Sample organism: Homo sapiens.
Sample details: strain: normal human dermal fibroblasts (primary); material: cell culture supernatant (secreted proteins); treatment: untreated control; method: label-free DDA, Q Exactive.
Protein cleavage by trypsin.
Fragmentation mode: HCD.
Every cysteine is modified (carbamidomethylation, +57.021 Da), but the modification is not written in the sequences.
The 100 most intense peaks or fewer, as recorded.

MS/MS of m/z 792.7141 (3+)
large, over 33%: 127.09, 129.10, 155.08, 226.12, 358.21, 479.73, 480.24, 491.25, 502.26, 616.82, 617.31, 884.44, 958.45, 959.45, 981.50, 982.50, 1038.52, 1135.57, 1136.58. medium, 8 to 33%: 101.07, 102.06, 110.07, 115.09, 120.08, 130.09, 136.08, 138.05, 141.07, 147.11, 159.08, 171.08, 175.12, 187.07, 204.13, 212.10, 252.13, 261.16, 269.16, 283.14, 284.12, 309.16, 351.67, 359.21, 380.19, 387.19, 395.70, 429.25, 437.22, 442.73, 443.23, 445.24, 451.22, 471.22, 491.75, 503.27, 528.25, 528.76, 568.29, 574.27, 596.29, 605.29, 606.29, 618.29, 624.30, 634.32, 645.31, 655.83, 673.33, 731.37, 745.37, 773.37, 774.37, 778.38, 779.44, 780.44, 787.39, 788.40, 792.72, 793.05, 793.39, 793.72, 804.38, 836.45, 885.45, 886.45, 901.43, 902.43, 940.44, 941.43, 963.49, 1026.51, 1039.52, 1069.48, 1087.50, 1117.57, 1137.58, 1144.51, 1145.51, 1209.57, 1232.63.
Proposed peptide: GEPGPQGHAGAQGPPGPPGIN[+0.9840]GSPGGK
Estimated confidence: 99%
Other possibilities: nothing close
Chemical formula: C101H154N32O35
Bonds covered: 15 of 26
Source protein: Collagen alpha-1(III) chain (COL3A1, P02461)
Protein positions: 369-395
Taxon: Homo sapiens
Neutral mass: 2375.120 Da
Residues whose order the peaks leave open: G1-E2, G4-Q12, G19-N21
What each peak is: 101.07 = Q immonium, 102.06 = E immonium, 110.07 = H immonium, 127.09 = int(PG-CO), 129.10 = y(1)-H2O, 130.09 = y(1)-NH3, 147.11 = y(1), 155.08 = int(PG), 159.08 = a(2), 187.07 = b(2), 204.13 = y(2), 212.10 = int(PGG), 226.12 = int(PQ), 252.13 = int(PGP), 261.16 = y(3), 283.14 = int(GPQ), 284.12 = b(3), 309.16 = int(GPPG), 358.21 = y(4), 359.21 = y(4) 13C, 380.19 = int(PGPQ), 437.22 = int(PGPQG), 442.73 = y(10)++, 443.23 = y(10)++ 13C, 445.24 = y(5), 471.22 = b(11)-H2O++, 491.25 = y(11)++, 491.75 = y(11)++ 13C, 502.26 = y(6), 503.27 = y(6) 13C, 568.29 = y(13)++, 574.27 = int(PGPQGH), 616.82 = y(14)++, 787.39 = y(9), 788.40 = y(9) 13C, 792.72 = precursor+++, 793.05 = precursor+++ 13C, 793.39 = precursor+++ 13C2, 793.72 = precursor+++ 13C3, 884.44 = y(10), 885.45 = y(10) 13C, 886.45 = y(10) 13C2, 941.43 = b(11)-H2O, 963.49 = y(11)-H2O, 981.50 = y(11), 982.50 = y(11) 13C, 1038.52 = y(12), 1039.52 = y(12) 13C, 1069.48 = b(12)-H2O, 1087.50 = b(12), 1117.57 = y(13)-H2O, 1135.57 = y(13), 1136.58 = y(13) 13C, 1137.58 = y(13) 13C2, 1144.51 = b(13), 1145.51 = b(13) 13C, 1232.63 = y(14)